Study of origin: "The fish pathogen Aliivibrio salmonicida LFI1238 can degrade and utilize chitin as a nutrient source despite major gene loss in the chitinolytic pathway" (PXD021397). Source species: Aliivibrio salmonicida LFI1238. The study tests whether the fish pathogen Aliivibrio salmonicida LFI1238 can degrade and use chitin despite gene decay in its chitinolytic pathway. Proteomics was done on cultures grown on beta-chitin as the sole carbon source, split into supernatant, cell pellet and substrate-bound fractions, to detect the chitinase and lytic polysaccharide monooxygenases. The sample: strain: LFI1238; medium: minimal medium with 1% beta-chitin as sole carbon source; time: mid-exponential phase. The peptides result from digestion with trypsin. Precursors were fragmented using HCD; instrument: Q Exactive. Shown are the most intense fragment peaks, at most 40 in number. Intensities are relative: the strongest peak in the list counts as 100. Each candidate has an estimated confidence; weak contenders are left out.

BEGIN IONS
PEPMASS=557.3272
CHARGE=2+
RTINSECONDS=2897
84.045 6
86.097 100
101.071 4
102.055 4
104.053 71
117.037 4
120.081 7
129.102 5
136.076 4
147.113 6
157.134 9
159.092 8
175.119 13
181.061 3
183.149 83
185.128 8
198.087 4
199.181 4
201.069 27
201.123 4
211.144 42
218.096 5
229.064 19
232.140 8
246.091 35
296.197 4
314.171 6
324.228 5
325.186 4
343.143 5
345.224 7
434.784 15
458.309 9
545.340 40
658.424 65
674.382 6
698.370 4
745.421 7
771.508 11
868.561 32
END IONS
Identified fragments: y1 +R 175.119; y2 +G 232.140; y3 +I 345.224; y4 +L 458.309; y5 +S 545.340; y6 +L 658.424; y7 +I 771.508; y8 +P 868.561; y8²⁺ 434.784; b2 +MN 246.091; b3 +P 343.143; b2-NH3 229.064; a2 218.096; int. PI-CO 183.149; int. LS 201.123; int. PI 211.144; int. PIL 324.228; int. NPI 325.186; imm. L/I 86.097; imm. M 104.053
Ranking:
1) MNPILSLIGR (99%)
PTMs: none | Calculated mass: 1112.6376 Da | Precursor mass error: +2.0 ppm | Intensity explained: 82% | Backbone bonds with an ion: 8 of 9 | Stretches of unproven order: M1-N2
Further peaks fit a co-eluting peptide: IAELEAALLASQAQLK [z=3] - y1 147.113; b2 185.128; b3 314.171; y6 674.382; b7 698.370; y7 745.421